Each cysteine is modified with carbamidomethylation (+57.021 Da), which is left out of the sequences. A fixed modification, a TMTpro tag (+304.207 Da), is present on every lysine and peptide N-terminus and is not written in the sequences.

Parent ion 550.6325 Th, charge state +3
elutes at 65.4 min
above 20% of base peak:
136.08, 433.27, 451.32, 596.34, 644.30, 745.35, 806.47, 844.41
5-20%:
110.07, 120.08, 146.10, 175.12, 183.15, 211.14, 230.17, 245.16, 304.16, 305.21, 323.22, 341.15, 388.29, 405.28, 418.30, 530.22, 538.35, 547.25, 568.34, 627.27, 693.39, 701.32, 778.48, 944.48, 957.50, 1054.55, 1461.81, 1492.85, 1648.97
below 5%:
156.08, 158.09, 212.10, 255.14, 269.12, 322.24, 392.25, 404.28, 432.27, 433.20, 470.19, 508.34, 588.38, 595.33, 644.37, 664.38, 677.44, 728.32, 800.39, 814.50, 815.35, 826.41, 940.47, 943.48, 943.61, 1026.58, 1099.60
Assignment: QYPLVTPNEER, probability 0.99
Modified residues: only the fixed ones | Elemental formula: C67[13C]7H117N17[15N]2O23 | Precursor mass error: +0.7 ppm | Intensity explained: 71% | Protein match: Coatomer subunit beta' (Copb2, O55029) | Location: 823-833 | Observed mass: 1648.876 Da | Order not shown by the fragments: none
Assigned peaks: 175.12: y1 +R | 304.16: y2 +E | 433.20: y3 +E | 547.25: y4 +N | 644.30: y5 +P | 745.35: y6 +T | 844.41: y7 +V | 957.50: y8 +L | 1054.55: y9 +P | 433.27: b1 +Q | 596.34: b2 +Y | 693.39: b3 +P | 806.47: b4 +L | 158.09: y1-NH3 | 530.22: y4-NH3 | 627.27: y5-NH3 | 728.32: y6-NH3 | 826.41: y7-H2O | 940.47: y8-NH3 | 405.28: a1 | 568.34: a2 | 778.48: a4 | 183.15: PL-CO internal | 211.14: PL internal | 212.10: PN internal | 341.15: PNE internal | 470.19: PNEE internal | 136.08: imm Y | 305.21: intact tag

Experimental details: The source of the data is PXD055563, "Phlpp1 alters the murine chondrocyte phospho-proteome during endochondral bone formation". The sample was obtained from Mus musculus. Conditions of this sample: material: chondrocytes; extract: total protein (unenriched); fraction: 12. The peptides come from proteins digested with trypsin. Data acquired on Orbitrap Fusion Lumos.